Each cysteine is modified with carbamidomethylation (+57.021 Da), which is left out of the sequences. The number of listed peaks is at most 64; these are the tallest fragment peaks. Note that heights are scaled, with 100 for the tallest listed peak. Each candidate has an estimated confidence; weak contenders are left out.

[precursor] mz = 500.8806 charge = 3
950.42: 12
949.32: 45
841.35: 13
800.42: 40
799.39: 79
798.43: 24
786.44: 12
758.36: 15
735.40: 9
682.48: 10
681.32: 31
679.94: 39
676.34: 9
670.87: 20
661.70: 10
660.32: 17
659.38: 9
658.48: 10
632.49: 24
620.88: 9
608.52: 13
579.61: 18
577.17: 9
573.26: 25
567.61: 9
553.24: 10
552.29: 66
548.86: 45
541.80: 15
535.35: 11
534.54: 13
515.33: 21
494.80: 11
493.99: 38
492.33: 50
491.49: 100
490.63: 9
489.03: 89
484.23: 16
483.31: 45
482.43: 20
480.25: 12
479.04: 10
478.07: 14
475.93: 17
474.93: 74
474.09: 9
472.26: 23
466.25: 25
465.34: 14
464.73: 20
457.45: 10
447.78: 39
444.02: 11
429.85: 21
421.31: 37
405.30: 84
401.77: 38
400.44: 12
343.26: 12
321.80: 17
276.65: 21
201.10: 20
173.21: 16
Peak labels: 276.65: y5^2; 321.80: b7-H2O^2; 343.26: b4; 401.77: b8-H2O^2; 405.30: y4; 421.31: y7^2; 464.73: y8^2; 466.25: b9-H2O^2; 472.26: b5; 515.33: y9^2; 548.86: b10^2; 552.29: y5; 553.24: y5 iso1; 573.26: b6; 577.17: b11^2; 620.88: b12^2; 660.32: b7; 679.94: y12^2; 681.32: y6; 682.48: y6 iso1; 841.35: y7; 949.32: b9; 950.42: b9 iso1
Candidate: AAAEETSCEFGSNK, firm
Calculated mass: 1499.6198 Da; Mass error: +0.1 ppm; Intensity explained: 39%; Observed mass: 1499.620 Da; Specificity: one end was not made by the enzyme; Order not fixed by the main ion series: A3-E4, N13-K14

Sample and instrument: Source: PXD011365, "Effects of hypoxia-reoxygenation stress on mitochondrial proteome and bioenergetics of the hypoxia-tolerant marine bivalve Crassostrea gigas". The sample derives from Magallana gigas. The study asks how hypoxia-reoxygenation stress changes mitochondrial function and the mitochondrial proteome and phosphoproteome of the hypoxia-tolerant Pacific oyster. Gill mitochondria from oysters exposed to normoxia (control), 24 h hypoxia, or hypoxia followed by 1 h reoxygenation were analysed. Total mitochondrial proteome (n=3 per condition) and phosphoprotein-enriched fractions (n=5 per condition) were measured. Enzyme used for proteolysis: trypsin. Fragmented using CID. The fragment scans are low resolution (about ±0.5 m/z).